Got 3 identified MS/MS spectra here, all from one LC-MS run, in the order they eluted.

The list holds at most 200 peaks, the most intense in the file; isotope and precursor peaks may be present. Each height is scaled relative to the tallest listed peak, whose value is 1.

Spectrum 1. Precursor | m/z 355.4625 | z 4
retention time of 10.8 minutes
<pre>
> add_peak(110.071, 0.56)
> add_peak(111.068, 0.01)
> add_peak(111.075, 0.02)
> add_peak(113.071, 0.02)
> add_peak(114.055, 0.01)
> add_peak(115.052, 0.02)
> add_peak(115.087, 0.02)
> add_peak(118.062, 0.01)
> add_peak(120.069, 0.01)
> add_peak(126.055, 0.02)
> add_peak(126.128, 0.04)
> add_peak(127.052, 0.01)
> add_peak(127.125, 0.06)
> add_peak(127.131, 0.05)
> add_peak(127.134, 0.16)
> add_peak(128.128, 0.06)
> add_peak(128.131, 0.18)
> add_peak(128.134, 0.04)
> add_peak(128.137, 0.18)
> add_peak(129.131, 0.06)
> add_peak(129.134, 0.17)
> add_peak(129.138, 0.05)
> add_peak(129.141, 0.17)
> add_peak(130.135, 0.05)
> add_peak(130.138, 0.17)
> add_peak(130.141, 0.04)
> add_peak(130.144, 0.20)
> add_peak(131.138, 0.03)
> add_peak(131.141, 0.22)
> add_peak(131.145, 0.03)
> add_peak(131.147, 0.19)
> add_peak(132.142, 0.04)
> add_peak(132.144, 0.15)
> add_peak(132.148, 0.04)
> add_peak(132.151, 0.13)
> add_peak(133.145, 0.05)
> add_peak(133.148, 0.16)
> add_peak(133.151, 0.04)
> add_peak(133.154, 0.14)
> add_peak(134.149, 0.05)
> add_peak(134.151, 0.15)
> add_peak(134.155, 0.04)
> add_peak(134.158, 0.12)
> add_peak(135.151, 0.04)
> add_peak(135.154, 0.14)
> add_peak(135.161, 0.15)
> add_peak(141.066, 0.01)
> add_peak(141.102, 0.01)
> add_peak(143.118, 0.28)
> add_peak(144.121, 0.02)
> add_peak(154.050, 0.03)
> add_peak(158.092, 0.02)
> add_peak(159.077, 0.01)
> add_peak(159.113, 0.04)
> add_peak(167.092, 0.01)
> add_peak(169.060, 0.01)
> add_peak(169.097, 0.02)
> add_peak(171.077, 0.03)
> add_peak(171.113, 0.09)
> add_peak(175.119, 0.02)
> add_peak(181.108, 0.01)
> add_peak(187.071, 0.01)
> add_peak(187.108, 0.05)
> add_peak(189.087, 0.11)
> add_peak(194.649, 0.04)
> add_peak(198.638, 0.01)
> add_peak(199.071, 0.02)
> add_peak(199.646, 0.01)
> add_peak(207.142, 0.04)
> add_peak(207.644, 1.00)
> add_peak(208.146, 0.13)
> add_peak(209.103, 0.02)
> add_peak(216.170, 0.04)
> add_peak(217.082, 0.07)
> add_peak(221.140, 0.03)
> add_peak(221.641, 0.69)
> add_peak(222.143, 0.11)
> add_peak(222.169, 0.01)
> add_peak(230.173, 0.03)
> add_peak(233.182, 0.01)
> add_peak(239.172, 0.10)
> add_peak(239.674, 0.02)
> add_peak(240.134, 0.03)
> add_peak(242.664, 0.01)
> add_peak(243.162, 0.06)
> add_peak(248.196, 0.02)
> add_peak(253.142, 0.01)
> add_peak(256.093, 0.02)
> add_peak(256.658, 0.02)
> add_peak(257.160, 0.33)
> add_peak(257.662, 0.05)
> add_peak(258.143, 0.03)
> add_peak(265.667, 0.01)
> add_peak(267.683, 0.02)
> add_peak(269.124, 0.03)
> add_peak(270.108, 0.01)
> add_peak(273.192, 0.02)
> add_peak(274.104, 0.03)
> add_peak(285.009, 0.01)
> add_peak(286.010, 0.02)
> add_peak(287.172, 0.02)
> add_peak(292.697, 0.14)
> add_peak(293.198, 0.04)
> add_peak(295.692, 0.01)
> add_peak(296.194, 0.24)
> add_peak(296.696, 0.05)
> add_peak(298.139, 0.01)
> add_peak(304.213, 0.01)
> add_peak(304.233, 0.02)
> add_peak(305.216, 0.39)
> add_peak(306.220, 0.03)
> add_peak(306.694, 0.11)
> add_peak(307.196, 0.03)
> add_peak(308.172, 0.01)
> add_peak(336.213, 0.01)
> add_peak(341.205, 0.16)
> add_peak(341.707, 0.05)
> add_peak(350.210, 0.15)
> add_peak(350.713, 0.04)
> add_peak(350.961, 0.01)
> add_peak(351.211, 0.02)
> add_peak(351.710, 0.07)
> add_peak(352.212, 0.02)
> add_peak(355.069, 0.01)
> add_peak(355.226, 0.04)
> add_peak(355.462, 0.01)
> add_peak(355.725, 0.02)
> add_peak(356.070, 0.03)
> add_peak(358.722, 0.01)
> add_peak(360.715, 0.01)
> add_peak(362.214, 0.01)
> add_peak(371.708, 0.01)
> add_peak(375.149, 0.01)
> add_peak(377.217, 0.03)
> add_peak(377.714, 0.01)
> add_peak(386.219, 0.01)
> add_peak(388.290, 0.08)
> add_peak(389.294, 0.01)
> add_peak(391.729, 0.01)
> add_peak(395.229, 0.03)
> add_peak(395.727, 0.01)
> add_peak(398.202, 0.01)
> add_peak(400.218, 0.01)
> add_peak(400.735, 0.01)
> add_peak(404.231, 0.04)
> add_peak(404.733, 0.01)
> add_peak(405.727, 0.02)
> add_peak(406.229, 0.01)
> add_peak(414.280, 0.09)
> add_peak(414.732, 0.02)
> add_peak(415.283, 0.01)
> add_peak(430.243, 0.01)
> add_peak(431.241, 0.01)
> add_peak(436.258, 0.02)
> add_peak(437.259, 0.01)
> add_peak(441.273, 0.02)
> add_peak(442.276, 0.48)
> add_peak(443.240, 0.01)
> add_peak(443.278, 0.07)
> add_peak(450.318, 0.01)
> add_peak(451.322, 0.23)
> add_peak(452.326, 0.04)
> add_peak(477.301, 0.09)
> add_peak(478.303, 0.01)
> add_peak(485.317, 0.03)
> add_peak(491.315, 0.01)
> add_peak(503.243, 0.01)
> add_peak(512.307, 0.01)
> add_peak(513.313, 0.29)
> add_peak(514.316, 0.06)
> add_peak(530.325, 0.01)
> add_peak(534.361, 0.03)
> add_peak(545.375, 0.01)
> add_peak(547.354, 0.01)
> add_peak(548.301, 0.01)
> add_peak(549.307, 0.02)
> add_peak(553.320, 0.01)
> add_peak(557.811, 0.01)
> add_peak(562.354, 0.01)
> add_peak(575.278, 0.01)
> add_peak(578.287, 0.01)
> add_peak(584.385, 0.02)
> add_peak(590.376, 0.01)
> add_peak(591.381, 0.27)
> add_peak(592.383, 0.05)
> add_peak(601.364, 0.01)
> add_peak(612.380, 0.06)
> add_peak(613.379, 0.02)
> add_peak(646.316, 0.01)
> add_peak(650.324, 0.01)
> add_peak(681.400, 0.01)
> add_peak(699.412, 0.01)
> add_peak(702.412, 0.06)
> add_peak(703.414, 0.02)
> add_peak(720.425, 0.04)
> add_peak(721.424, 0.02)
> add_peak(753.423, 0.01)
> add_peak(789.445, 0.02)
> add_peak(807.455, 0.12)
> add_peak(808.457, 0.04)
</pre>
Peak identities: 451.32 is y1+ | 534.36 is y2+ | 267.68 is y2++ | 591.38 is y3+ | 296.19 is y3++ | 720.43 is y4+ | 360.72 is y4++ | 807.46 is y5+ | 404.23 is y5++ | 442.28 is b1+ | 221.64 is b1++ | 513.31 is b2+ | 257.16 is b2++ | 612.38 is b3+ | 306.69 is b3++ | 699.41 is b4+ | 350.21 is b4++ | 414.73 is b5++ | 443.24 is b6++ | 702.41 is y4-H2O+ | 351.71 is y4-H2O++ | 789.45 is y5-H2O+ | 395.23 is y5-H2O++ | 681.40 is b4-H2O+ | 341.21 is b4-H2O++ | 405.73 is b5-H2O++ | 414.28 is a1+ | 485.32 is a2+ | 584.39 is a3+ | 350.96 is parent-H2O++++ | 355.46 is parent++++ | 113.07 is internal-GT(-18.01)-CO | 141.07 is internal-GT(-18.01) | 143.12 is internal-AV-CO | 159.08 is internal-EG-CO | 159.11 is internal-VS-CO | 169.06 is internal-EG-H2O | 169.10 is internal-VS-H2O | 171.11 is internal-AV | 187.07 is internal-EG | 187.11 is internal-VS | 189.09 is internal-SE-CO | 199.07 is internal-SE-H2O | 217.08 is internal-SE | 240.13 is internal-AVS-H2O | 256.09 is internal-SEG-H2O | 258.14 is internal-AVS | 270.11 is internal-EGT(-18.01) | 274.10 is internal-SEG | 110.07 is imm. H | 305.22 is cleaved tag | 126.13 is tag reporter | 127.13 is tag reporter | 127.13 is tag reporter | 127.13 is tag reporter | 128.13 is tag reporter | 128.13 is tag reporter | 128.13 is tag reporter | 128.14 is tag reporter | 129.13 is tag reporter | 129.13 is tag reporter | 129.14 is tag reporter | 129.14 is tag reporter | 130.14 is tag reporter | 130.14 is tag reporter | 130.14 is tag reporter | 130.14 is tag reporter | 131.14 is tag reporter | 131.14 is tag reporter | 131.15 is tag reporter | 131.15 is tag reporter | 132.14 is tag reporter | 132.14 is tag reporter | 132.15 is tag reporter | 132.15 is tag reporter | 133.15 is tag reporter | 133.15 is tag reporter | 133.15 is tag reporter | 133.15 is tag reporter | 134.15 is tag reporter | 134.15 is tag reporter | 134.16 is tag reporter | 134.16 is tag reporter | 135.15 is tag reporter | 135.15 is tag reporter | 135.16 is tag reporter | 111.08 is imm. H isotope | 144.12 is internal-AV-CO isotope | 222.14 is b1++ isotope | 257.66 is b2++ isotope | 296.70 is y3++ isotope | 306.22 is cleaved tag isotope | 307.20 is b3++ isotope | 341.71 is b4-H2O++ isotope | 350.71 is b4++ isotope | 351.21 is parent-H2O++++ isotope | 352.21 is y4-H2O++ isotope | 404.73 is y5++ isotope | 406.23 is b5-H2O++ isotope | 415.28 is a1+ isotope | 443.28 is b1+ isotope | 452.33 is y1+ isotope | 514.32 is b2+ isotope | 592.38 is y3+ isotope | 613.38 is b3+ isotope | 703.41 is y4-H2O+ isotope | 721.42 is y4+ isotope | 808.46 is y5+ isotope
Sequences that fit: {"(+304.21)-HAVSEGT(-18.01)K(+304.21)": "90%"}

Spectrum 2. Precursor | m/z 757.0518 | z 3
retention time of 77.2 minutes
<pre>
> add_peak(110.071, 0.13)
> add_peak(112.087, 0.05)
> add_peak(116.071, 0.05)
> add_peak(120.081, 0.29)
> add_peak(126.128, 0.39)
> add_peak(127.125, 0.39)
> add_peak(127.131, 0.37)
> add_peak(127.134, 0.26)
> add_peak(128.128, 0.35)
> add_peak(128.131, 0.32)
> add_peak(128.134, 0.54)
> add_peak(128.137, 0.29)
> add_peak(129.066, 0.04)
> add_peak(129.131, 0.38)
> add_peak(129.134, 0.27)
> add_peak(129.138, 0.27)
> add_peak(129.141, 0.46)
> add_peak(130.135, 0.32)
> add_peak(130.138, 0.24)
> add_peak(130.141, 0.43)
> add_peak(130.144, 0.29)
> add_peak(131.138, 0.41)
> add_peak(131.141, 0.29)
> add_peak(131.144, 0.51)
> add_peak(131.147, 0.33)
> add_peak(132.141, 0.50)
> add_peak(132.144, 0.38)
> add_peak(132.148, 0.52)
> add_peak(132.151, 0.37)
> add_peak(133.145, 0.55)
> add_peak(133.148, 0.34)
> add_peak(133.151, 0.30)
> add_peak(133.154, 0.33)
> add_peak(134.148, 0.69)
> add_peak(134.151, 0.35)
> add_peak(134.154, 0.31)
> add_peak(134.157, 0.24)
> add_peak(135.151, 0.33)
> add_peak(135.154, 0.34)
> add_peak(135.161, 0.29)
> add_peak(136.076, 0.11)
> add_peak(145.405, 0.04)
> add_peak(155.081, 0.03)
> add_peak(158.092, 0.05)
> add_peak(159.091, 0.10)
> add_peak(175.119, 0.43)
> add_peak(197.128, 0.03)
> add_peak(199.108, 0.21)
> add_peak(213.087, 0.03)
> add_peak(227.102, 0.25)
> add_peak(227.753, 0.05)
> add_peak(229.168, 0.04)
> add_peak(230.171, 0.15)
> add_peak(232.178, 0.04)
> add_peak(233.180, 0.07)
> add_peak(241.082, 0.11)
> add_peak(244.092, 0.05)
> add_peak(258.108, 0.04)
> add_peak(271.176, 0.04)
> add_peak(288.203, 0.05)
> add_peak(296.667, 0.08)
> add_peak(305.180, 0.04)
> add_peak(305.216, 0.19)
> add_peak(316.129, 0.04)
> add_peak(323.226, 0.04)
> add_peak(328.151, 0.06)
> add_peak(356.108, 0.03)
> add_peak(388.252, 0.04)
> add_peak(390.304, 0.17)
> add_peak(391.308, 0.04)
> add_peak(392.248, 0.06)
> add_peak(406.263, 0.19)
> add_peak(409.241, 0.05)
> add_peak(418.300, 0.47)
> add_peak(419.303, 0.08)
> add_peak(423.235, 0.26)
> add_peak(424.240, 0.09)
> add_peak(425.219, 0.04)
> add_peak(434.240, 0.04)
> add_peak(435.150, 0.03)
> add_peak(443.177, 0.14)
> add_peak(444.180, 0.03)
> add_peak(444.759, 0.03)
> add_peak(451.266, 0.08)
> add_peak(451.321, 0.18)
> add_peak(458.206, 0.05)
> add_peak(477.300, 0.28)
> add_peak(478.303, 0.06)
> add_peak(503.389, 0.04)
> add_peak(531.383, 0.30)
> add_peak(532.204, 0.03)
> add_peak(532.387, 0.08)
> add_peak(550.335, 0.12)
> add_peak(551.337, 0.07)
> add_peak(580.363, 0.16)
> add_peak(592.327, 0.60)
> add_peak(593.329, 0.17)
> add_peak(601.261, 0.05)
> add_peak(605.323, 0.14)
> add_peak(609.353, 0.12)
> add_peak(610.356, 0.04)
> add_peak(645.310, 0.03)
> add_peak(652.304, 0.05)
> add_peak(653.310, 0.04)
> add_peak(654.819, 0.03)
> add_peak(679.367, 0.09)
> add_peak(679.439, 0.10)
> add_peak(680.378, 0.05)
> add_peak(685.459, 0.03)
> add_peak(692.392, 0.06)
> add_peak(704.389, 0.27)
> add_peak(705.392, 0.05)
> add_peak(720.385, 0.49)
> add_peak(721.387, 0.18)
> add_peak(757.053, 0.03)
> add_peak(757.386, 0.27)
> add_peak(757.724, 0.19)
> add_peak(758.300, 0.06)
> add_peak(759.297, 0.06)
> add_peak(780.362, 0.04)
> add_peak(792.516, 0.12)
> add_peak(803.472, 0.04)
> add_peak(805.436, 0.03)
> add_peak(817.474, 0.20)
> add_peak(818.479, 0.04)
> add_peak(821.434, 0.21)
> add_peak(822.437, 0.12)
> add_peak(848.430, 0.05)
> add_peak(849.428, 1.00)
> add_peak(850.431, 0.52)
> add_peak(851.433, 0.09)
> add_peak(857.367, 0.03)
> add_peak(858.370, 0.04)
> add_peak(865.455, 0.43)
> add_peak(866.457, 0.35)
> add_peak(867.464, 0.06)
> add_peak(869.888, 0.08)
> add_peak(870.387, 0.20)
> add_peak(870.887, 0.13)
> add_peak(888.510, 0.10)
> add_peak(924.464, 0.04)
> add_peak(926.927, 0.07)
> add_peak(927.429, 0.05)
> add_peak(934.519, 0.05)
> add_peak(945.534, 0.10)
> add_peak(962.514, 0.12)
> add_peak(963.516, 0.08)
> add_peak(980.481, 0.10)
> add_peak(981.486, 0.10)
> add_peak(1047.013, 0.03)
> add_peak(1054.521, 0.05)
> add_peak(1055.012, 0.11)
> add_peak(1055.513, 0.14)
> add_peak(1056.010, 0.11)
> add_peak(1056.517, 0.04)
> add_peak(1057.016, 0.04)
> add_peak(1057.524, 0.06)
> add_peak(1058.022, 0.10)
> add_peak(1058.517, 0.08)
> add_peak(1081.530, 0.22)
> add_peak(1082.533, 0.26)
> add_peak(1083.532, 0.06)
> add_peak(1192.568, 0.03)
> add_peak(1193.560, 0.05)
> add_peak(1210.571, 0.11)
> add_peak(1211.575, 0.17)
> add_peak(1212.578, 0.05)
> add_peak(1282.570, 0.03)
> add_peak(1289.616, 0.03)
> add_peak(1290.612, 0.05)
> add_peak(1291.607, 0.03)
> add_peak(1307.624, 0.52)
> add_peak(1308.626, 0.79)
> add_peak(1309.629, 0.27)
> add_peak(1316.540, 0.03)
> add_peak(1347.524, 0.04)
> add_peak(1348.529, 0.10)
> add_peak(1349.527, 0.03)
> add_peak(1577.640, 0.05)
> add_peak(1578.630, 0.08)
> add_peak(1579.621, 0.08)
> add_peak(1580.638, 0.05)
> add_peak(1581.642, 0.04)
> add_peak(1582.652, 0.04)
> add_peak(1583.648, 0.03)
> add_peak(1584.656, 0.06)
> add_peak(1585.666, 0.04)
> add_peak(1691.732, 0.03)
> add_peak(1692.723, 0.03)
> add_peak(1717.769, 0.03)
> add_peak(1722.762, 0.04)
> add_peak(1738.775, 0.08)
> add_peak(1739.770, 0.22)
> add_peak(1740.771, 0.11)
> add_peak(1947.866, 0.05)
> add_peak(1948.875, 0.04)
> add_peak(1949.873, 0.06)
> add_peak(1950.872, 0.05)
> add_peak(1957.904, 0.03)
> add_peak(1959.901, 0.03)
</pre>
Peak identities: 175.12 is y1+ | 288.20 is y2+ | 451.27 is y3+ | 550.34 is y4+ | 865.46 is y6+ | 980.48 is y7+ | 1081.53 is y8+ | 1210.57 is y9+ | 1307.62 is y10+ | 406.26 is b1+ | 477.30 is b2+ | 592.33 is b3+ | 720.39 is b4+ | 849.43 is b5+ | 962.51 is b6+ | 158.09 is y1-NH3+ | 271.18 is y2-NH3+ | 434.24 is y3-NH3+ | 848.43 is y6-NH3+ | 1192.57 is y9-H2O+ | 1289.62 is y10-H2O+ | 645.31 is y10-H2O++ | 692.39 is a4+ | 821.43 is a5+ | 934.52 is a6+ | 757.05 is parent+++ | 328.15 is internal-PET | 443.18 is internal-PETD | 532.20 is internal-ETDW | 758.30 is internal-PETDWE | 112.09 is imm. R-NH3 | 136.08 is imm. Y | 159.09 is imm. W | 305.22 is cleaved tag | 126.13 is tag reporter | 127.13 is tag reporter | 127.13 is tag reporter | 127.13 is tag reporter | 128.13 is tag reporter | 128.13 is tag reporter | 128.13 is tag reporter | 128.14 is tag reporter | 129.13 is tag reporter | 129.13 is tag reporter | 129.14 is tag reporter | 129.14 is tag reporter | 130.14 is tag reporter | 130.14 is tag reporter | 130.14 is tag reporter | 130.14 is tag reporter | 131.14 is tag reporter | 131.14 is tag reporter | 131.14 is tag reporter | 131.15 is tag reporter | 132.14 is tag reporter | 132.14 is tag reporter | 132.15 is tag reporter | 132.15 is tag reporter | 133.15 is tag reporter | 133.15 is tag reporter | 133.15 is tag reporter | 133.15 is tag reporter | 134.15 is tag reporter | 134.15 is tag reporter | 134.15 is tag reporter | 134.16 is tag reporter | 135.15 is tag reporter | 135.15 is tag reporter | 135.16 is tag reporter | 444.18 is internal-PETD isotope | 478.30 is b2+ isotope | 551.34 is y4+ isotope | 593.33 is b3+ isotope | 721.39 is b4+ isotope | 759.30 is internal-PETDWE isotope | 822.44 is a5+ isotope | 850.43 is b5+ isotope | 851.43 is b5+ 2nd isotope | 866.46 is y6+ isotope | 867.46 is y6+ 2nd isotope | 963.52 is b6+ isotope | 981.49 is y7+ isotope | 1082.53 is y8+ isotope | 1083.53 is y8+ 2nd isotope | 1290.61 is y10-H2O+ isotope | 1291.61 is y10-H2O+ 2nd isotope | 1308.63 is y10+ isotope | 1309.63 is y10+ 2nd isotope
Sequences that fit: {"(+304.21)-TADQEIPETDWEVYLR": "99%"}

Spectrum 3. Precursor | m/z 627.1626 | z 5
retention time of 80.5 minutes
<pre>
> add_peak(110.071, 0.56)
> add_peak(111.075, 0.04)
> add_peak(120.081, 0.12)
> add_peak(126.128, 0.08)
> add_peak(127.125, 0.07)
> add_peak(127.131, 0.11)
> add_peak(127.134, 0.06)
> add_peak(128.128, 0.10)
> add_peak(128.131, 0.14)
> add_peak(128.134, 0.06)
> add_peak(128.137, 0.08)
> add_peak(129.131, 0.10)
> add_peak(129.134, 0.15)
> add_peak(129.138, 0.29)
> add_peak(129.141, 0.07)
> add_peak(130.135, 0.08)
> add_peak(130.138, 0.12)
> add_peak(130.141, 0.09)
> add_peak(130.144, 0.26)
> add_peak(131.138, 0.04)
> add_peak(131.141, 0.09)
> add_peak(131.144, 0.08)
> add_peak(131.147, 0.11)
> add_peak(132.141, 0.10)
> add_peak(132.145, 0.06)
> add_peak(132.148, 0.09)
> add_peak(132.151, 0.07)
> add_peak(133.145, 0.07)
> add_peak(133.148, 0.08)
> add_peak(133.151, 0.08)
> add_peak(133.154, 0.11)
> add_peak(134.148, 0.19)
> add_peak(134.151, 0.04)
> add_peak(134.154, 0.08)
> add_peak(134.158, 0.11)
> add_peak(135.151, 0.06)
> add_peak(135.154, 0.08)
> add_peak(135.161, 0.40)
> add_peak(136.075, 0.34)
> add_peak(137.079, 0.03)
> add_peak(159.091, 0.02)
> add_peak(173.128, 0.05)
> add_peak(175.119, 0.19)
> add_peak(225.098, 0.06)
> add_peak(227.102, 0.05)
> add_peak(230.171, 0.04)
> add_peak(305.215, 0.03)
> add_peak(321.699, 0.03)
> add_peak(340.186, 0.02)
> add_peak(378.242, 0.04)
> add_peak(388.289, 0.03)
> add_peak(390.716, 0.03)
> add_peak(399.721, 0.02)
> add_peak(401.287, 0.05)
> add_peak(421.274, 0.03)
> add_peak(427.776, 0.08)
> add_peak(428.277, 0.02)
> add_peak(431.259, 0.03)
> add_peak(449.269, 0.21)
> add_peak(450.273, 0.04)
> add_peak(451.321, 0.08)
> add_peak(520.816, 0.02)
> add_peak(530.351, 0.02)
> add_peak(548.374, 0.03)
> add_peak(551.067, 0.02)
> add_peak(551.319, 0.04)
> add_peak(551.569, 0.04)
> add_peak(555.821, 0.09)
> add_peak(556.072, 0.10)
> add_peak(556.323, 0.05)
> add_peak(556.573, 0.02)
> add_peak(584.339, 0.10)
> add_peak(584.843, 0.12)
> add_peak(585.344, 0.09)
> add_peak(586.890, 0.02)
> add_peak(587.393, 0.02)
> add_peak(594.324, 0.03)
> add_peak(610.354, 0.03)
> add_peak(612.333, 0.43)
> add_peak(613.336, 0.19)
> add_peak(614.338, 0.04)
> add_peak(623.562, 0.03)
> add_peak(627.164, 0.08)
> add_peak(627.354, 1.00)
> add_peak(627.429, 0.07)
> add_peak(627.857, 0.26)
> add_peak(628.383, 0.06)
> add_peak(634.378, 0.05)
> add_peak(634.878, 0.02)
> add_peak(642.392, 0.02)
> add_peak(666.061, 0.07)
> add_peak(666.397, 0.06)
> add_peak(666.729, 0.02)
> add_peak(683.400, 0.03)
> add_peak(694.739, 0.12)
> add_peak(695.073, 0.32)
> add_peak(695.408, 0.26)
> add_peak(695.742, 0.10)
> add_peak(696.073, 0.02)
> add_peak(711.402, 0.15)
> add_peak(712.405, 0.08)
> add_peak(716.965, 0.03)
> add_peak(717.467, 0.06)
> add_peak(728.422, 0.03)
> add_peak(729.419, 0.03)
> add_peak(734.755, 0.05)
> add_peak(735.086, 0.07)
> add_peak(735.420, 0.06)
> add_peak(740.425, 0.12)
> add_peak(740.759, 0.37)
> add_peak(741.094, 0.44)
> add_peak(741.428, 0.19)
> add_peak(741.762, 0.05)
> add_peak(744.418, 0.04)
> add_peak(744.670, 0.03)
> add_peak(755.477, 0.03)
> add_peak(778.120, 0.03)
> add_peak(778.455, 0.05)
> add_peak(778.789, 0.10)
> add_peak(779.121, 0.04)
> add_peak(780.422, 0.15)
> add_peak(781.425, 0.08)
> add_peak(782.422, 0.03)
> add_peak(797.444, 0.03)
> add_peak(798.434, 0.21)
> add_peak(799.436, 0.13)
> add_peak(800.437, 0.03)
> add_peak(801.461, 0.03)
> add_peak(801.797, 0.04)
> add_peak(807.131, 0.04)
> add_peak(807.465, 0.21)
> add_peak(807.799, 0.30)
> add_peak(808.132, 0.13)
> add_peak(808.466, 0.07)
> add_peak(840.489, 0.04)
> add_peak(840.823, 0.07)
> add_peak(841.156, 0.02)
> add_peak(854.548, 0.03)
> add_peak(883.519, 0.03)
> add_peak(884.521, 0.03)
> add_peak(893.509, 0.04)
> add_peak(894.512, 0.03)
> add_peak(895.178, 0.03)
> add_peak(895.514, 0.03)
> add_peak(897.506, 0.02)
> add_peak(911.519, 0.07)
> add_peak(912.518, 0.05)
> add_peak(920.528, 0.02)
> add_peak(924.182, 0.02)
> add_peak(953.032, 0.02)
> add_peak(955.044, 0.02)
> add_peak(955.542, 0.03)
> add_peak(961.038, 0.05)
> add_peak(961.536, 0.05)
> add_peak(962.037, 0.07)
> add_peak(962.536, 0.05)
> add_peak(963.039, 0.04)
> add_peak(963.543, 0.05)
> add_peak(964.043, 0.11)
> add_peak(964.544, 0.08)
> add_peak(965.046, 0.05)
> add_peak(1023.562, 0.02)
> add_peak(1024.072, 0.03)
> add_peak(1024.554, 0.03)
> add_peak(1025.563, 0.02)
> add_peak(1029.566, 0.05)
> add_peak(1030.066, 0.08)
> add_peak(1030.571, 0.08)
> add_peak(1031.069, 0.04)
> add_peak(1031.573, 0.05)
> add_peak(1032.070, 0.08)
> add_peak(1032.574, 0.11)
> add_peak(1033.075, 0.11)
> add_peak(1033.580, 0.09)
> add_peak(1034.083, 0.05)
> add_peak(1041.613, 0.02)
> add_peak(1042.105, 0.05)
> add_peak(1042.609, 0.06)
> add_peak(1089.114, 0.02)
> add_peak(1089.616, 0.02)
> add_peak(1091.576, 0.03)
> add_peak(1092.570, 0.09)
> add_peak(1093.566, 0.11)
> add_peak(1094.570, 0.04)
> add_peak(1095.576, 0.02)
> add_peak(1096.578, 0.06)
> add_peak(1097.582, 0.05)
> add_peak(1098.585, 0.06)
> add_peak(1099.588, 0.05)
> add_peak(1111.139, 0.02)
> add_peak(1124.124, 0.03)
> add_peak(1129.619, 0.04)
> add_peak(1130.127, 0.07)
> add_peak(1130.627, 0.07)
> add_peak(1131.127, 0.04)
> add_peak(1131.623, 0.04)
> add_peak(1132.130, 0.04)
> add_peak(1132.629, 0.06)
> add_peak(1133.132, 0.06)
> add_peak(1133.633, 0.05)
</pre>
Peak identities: 175.12 is y1+ | 401.29 is y3+ | 530.35 is y6++ | 586.89 is y7++ | 716.97 is y9++ | 1041.61 is y15++ | 694.74 is y15+++ | 740.43 is y16+++ | 778.12 is y17+++ | 807.13 is y18+++ | 449.27 is b2+ | 612.33 is b3+ | 711.40 is b4+ | 798.43 is b5+ | 911.52 is b6+ | 610.35 is y5-NH3+ | 431.26 is b2-H2O+ | 594.32 is b3-H2O+ | 780.42 is b5-H2O+ | 893.51 is b6-H2O+ | 421.27 is a2+ | 584.34 is a3+ | 883.52 is a6+ | 225.10 is internal-HS | 227.10 is internal-PE | 340.19 is internal-PEL | 110.07 is imm. H | 120.08 is imm. F | 136.08 is imm. Y | 305.22 is cleaved tag | 126.13 is tag reporter | 127.13 is tag reporter | 127.13 is tag reporter | 127.13 is tag reporter | 128.13 is tag reporter | 128.13 is tag reporter | 128.13 is tag reporter | 128.14 is tag reporter | 129.13 is tag reporter | 129.13 is tag reporter | 129.14 is tag reporter | 129.14 is tag reporter | 130.14 is tag reporter | 130.14 is tag reporter | 130.14 is tag reporter | 130.14 is tag reporter | 131.14 is tag reporter | 131.14 is tag reporter | 131.14 is tag reporter | 131.15 is tag reporter | 132.14 is tag reporter | 132.15 is tag reporter | 132.15 is tag reporter | 132.15 is tag reporter | 133.15 is tag reporter | 133.15 is tag reporter | 133.15 is tag reporter | 133.15 is tag reporter | 134.15 is tag reporter | 134.15 is tag reporter | 134.15 is tag reporter | 134.16 is tag reporter | 135.15 is tag reporter | 135.15 is tag reporter | 135.16 is tag reporter | 111.08 is imm. H isotope | 137.08 is imm. Y isotope | 450.27 is b2+ isotope | 585.34 is a3+ isotope | 587.39 is y7++ isotope | 613.34 is b3+ isotope | 614.34 is b3+ 2nd isotope | 695.07 is y15+++ isotope | 695.41 is y15+++ 2nd isotope | 695.74 is y15+++ 3rd isotope | 712.41 is b4+ isotope | 717.47 is y9++ isotope | 740.76 is y16+++ isotope | 741.09 is y16+++ 2nd isotope | 741.43 is y16+++ 3rd isotope | 778.46 is y17+++ isotope | 778.79 is y17+++ 2nd isotope | 779.12 is y17+++ 3rd isotope | 781.43 is b5-H2O+ isotope | 782.42 is b5-H2O+ 2nd isotope | 799.44 is b5+ isotope | 800.44 is b5+ 2nd isotope | 807.47 is y18+++ isotope | 807.80 is y18+++ 2nd isotope | 808.13 is y18+++ 3rd isotope | 884.52 is a6+ isotope | 894.51 is b6-H2O+ isotope | 895.51 is b6-H2O+ 2nd isotope | 912.52 is b6+ isotope
Sequences that fit: {"(+304.21)-GSYVSIHSSGFRDFLLK(+304.21)PELLR picked at isotope +2": "99%"}

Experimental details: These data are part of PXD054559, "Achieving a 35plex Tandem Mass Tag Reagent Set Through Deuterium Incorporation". In terms of species, the sample is from Homo sapiens. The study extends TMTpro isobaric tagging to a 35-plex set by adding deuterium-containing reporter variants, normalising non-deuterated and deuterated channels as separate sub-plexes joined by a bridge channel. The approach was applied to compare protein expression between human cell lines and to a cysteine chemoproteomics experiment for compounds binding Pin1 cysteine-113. Conditions of this sample: material: cells. Digestion protease: trypsin. Note that fragmentation was by HCD.